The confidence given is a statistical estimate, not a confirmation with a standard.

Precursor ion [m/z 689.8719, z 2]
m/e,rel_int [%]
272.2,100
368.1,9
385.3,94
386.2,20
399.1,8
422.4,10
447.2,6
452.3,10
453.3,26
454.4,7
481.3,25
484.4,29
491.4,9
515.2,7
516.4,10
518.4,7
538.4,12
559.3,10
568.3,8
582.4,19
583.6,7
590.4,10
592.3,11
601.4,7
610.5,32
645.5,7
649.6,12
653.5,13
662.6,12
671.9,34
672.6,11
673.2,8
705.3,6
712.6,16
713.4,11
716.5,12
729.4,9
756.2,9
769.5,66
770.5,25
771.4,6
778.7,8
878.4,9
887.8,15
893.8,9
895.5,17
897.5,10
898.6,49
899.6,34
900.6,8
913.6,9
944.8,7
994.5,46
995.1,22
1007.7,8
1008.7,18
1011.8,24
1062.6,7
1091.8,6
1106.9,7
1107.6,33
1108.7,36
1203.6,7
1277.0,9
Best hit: YGFIEGQ[+0.9840]VVIPR - almost certain
Formula: C65H99N15O18
Error: -0.0 ppm
Share of listed intensity explained: 58%
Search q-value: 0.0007
Measured neutral mass: 1377.729 Da
Order not shown by the fragments: Y1-F3, Q7-V8, P11-R12
Labelled peaks: y2 (272.2), b3 (368.1), y3 (385.3), y3 iso1 (386.2), a4 (453.3), b4 (481.3), y4 (484.4), a5 (582.4), b5-H2O (592.3), b5 (610.5), y6 (712.6), y7 (769.5), y7 iso1 (770.5), b8-NH3 (878.4), b8 (895.5), y8 (898.6), y8 iso1 (899.6), b9 (994.5), b10 (1107.6)

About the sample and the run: Enzymatic digestion was performed using trypsin. Analysis was carried out on LTQ Orbitrap Elite. MS2 resolution: low (0.5 m/z tolerance).